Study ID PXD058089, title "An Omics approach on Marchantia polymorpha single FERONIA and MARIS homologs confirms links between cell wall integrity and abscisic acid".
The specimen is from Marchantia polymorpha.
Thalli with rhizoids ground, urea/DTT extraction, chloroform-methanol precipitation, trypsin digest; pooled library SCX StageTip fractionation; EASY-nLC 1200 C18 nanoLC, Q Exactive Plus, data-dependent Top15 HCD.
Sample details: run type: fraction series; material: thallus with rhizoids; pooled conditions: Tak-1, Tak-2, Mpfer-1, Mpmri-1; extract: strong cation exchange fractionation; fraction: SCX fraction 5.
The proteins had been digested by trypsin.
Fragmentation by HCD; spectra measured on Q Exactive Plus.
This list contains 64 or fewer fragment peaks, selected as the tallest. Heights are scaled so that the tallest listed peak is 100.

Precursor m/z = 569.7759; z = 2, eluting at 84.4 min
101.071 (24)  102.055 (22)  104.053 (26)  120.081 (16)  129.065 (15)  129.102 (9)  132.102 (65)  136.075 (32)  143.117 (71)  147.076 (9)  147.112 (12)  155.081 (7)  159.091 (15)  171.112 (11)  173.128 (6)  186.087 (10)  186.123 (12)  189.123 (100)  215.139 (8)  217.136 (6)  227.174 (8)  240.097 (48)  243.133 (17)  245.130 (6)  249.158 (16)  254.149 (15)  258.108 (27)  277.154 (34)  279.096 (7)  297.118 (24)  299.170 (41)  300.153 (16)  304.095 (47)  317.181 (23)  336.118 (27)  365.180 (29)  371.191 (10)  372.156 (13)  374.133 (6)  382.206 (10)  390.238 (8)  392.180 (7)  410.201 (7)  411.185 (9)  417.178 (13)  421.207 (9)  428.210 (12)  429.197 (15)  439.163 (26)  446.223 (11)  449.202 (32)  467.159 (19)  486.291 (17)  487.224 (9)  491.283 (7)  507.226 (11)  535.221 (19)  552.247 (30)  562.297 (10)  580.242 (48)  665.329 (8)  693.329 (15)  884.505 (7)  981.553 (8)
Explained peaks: y1+ (132.102), y2+ (189.123), y3+ (317.181), y4+ (446.223), b3+ (304.095), b4+ (467.159), b5+ (580.242), b6+ (693.329), y2-H2O+ (171.112), y3-H2O+ (299.170), y3-NH3+ (300.153), y4-H2O+ (428.210), y4-NH3+ (429.197), a4+ (439.163), a5+ (552.247), a6+ (665.329), int. GDY (336.118), int. IEQ (371.191), int. YLI (390.238), int. DYL (392.180), int. GDYL (449.202), imm. Q (101.071), imm. E (102.055), imm. M (104.053), imm. Y (136.075)
Candidate peptides:
1. MGDYLIEQGI 0.99
Modifications: none
Theoretical neutral mass: 1137.5376 Da
Matched intensity: 54%
Bonds covered: 7 of 9
Protein match: Profilin (AXG93_2139s1040, A0A176WLP3)
Residues: 117-126
Measured neutral mass: 1137.537 Da
Order taken from the database: M1-D3